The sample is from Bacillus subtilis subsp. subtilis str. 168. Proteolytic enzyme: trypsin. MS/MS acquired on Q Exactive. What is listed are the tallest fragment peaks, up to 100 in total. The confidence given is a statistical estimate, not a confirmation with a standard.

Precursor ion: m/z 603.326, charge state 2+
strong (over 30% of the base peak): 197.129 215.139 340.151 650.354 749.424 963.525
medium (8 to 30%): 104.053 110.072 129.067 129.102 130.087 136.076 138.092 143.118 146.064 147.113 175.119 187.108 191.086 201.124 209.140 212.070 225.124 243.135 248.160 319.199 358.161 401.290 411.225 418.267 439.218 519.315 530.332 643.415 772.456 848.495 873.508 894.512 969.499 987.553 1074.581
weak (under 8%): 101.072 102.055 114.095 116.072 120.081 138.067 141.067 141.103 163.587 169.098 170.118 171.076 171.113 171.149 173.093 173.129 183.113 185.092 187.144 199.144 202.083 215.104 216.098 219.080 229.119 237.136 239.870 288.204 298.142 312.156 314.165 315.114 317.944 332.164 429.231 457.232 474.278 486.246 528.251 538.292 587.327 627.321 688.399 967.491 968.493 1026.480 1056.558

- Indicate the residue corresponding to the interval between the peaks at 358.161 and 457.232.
  The spacing comes out at 99.071. That corresponds to valine (V), residue mass 99.068.

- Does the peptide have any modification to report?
  Nope.

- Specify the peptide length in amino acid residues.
  11 amino acid residues.

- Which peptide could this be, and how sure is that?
    EIDVVMTVATK - secure

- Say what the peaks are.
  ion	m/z
a1	102.055
imm. M	104.053
y1-H2O	129.102
y1-NH3	130.087
int. VA-CO	143.118
y1	147.113
int. VA	171.113
int. VV-CO	171.149
int. AT	173.093
int. TV-CO	173.129
int. TV-H2O	183.113
int. DV-CO	187.108
int. VV	199.144
int. TV	201.124
int. DV	215.104
a2	215.139
b2-H2O	225.124
int. ID	229.119
b2	243.135
y2	248.160
y3	319.199
int. VMT	332.164
b3-H2O	340.151
b3	358.161
y4	418.267
b4-H2O	439.218
b4	457.232
y5	519.315
b5-H2O	538.292
y6	650.354
y7	749.424
y8	848.495
y9	963.525

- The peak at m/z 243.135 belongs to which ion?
  m/z 243.135: b2, the first 2 residues (EI), charge 1+.

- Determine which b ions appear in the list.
  b2, b3 and b4.